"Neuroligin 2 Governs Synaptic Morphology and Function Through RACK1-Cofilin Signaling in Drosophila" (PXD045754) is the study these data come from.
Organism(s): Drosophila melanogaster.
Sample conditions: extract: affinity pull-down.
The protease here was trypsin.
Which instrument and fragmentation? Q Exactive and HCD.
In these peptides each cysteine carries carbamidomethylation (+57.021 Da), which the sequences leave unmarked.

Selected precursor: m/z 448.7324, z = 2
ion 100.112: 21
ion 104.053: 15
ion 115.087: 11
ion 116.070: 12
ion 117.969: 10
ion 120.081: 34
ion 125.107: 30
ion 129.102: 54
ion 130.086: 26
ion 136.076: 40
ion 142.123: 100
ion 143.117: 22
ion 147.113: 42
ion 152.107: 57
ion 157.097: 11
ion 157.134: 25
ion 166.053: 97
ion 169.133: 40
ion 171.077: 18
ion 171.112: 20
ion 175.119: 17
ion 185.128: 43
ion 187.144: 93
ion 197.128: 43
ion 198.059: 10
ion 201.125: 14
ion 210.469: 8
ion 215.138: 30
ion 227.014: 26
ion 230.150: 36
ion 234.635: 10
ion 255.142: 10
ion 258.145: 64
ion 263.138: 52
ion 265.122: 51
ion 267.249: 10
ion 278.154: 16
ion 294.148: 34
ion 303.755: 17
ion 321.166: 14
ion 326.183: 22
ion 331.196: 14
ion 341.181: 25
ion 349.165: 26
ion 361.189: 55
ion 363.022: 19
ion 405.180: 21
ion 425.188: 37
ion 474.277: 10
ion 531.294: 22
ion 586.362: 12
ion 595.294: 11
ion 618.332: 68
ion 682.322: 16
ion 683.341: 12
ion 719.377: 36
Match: LTSGLMM(+15.99)K [60%] or LTSGLM(+15.99)MK [35%]
The doubt is over which residue is modified.
Taxon: Drosophila melanogaster
Peak labels, taking the likeliest candidate:
104.05,imm M
129.10,y1-H2O
130.09,y1-NH3
147.11,y1
187.14,a2
197.13,b2-H2O
215.14,b2
230.15,y2-CH4SO
258.15,internal-SGL
294.15,y2
341.18,b4-H2O
361.19,y3-CH4SO
425.19,y3
474.28,y4-CH4SO
531.29,y5-CH4SO
595.29,y5
682.32,y6
719.38,y7-CH4SO